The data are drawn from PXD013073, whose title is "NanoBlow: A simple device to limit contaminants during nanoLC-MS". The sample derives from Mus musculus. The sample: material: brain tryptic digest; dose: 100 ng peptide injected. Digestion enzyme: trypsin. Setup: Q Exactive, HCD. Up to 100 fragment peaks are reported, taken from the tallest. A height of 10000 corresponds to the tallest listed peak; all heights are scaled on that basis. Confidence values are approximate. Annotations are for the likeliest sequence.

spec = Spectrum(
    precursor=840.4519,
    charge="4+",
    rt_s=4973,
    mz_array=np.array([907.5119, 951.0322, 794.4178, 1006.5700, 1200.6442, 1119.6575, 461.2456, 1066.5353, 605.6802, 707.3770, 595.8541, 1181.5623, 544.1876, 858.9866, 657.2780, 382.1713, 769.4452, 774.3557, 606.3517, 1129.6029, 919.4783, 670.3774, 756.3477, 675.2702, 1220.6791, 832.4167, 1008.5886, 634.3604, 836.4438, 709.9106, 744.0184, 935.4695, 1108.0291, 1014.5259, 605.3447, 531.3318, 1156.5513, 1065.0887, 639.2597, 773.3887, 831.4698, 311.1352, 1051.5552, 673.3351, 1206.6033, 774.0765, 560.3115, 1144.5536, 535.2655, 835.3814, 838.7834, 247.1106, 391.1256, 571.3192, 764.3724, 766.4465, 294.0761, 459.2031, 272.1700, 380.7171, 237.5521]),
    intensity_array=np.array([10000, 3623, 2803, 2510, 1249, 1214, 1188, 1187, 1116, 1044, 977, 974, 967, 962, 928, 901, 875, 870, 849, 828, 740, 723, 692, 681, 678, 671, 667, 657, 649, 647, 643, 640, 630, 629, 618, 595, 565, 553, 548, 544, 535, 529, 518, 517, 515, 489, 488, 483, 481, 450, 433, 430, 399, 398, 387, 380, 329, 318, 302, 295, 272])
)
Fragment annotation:
907.5119: y16 2+
951.0322: y17 2+
605.6802: y16 3+ isotope
595.8541: y10 2+
858.9866: y15 2+
769.4452: b7
1129.6029: y20 2+
670.3774: b6
634.3604: y17 3+
709.9106: y12 2+
605.3447: y16 3+
531.3318: y9 2+
1065.0887: y19 2+
773.3887: b14 2+
764.3724: b14-H2O 2+
766.4465: y13 2+
272.1700: y2
Match: KIGELEVGQM(ox)EN(deam)ISPGQIIDEPIRPVNIPR
Estimated confidence: moderate, 80%